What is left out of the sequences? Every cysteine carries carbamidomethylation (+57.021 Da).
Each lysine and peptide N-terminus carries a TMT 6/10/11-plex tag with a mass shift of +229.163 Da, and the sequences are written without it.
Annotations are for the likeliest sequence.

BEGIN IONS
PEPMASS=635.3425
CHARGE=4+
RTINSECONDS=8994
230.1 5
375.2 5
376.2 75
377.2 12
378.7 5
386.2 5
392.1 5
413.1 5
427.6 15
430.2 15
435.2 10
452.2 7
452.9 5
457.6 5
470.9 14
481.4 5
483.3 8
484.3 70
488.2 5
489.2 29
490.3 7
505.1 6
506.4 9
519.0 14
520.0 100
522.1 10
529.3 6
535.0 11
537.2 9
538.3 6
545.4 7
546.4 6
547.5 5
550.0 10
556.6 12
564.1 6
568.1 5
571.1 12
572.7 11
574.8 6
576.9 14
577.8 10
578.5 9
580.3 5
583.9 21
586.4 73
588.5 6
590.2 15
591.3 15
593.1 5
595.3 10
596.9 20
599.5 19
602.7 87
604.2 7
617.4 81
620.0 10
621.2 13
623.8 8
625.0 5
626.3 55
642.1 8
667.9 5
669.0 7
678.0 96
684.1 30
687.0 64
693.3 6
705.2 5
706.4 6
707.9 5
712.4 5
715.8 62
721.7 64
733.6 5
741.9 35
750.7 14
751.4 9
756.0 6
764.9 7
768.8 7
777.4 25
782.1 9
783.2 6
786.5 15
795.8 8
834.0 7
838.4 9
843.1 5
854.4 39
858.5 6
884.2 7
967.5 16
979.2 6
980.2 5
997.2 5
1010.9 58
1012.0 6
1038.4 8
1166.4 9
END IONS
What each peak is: 376.2 -> y1, 489.2 -> y2, 590.2 -> y3, 687.0 -> y11^2+, 751.4 -> y12^2+, 786.5 -> y13^2+, 843.1 -> y14^2+, 712.4 -> b4, 854.4 -> b6, 967.5 -> b7, 1038.4 -> b8, 520.0 -> b8^2+, 1166.4 -> b9, 782.1 -> b13^2+, 838.4 -> b14^2+, 377.2 -> y1 13C, 490.3 -> y2 13C
First choice: SVS[+79.9663]EAALAQPEGLLGTDTLK 0.70 or S[+79.9663]VSEAALAQPEGLLGTDTLK 0.25
Localization is not certain.
Protein match: Hormone-sensitive lipase (Lipe, P54310)
Organism: Mus musculus
Measured neutral mass: 2537.341 Da

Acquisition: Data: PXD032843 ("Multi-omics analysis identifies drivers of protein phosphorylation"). Sample organism: Mus musculus. The study asks which genetic factors drive protein phosphorylation across genetically diverse mice. Heart, kidney and liver from one male and one female mouse of each of 58 Collaborative Cross strains were profiled for proteins, phosphopeptides and transcripts. Phosphorylation QTL were mapped and mediation analysis identified kinases and other regulators. Each run is a TMT multiplex of many mice. Recorded for this sample: strain: Collaborative Cross strains (mixed in multiplex); material: liver; treatment: fasted 6 hours; extract: Fe-NTA phosphopeptide enrichment; multiplexed samples: male and female mice of 58 Collaborative Cross strains plus pooled reference. Digestion of the proteins employed trypsin. Fragmentation was done with CID. Fragment masses are of low resolution, good to about 0.5 m/z.